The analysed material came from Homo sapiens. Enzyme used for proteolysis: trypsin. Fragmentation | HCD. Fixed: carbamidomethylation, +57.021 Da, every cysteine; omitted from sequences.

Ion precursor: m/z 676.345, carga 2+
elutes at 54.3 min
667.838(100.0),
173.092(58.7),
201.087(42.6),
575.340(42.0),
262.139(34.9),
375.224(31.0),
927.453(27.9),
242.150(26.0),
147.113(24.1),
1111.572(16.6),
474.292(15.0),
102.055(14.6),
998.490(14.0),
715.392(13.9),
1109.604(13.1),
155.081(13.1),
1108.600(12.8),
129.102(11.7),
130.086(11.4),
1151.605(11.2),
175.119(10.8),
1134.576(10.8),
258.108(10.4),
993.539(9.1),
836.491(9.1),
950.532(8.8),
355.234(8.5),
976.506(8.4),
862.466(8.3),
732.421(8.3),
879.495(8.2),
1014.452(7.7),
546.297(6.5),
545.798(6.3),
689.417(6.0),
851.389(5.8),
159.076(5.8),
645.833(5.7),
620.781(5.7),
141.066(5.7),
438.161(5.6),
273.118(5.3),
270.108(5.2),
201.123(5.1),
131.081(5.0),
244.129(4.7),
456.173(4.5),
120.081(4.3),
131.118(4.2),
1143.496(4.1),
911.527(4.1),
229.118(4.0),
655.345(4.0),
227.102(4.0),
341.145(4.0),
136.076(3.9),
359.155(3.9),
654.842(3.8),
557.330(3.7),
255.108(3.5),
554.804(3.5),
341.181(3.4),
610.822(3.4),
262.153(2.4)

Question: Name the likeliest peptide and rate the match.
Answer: AEGTNFR(+0.98)TVLDK (confidence 0.99)

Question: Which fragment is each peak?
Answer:
102.055,Imm-E
120.081,Imm-F
129.102,y1-H2O
130.086,y1-NH3
131.081,int(GT-CO)
141.066,int(GT-H2O)
147.113,y1
159.076,int(GT)
173.092,a2
201.087,b2
201.123,int(TV)
229.118,int(LD)
244.129,y2-H2O
255.108,int(GTN-H2O)
258.108,b3
262.139,y2
273.118,int(GTN)
341.145,b4-H2O
359.155,b4
375.224,y3
456.173,b5-NH3
474.292,y4
557.330,y5-H2O
575.340,y5
667.838,parent-NH3(2+)
715.392,y6-NH3
732.421,y6
862.466,y7-NH3
879.495,y7
976.506,y8-NH3
993.539,y8
1134.576,y10-NH3
1151.605,y10

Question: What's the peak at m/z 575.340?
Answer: The ion observed at m/z 575.340 is y5. It represents the last 5 residues (TVLDK), charge 1+.

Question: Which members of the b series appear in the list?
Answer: b2, b3 and b4.

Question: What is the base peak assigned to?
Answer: It is parent-NH3(2+) at m/z 667.838: the whole peptide after loss of ammonia.

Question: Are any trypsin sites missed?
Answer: It has none.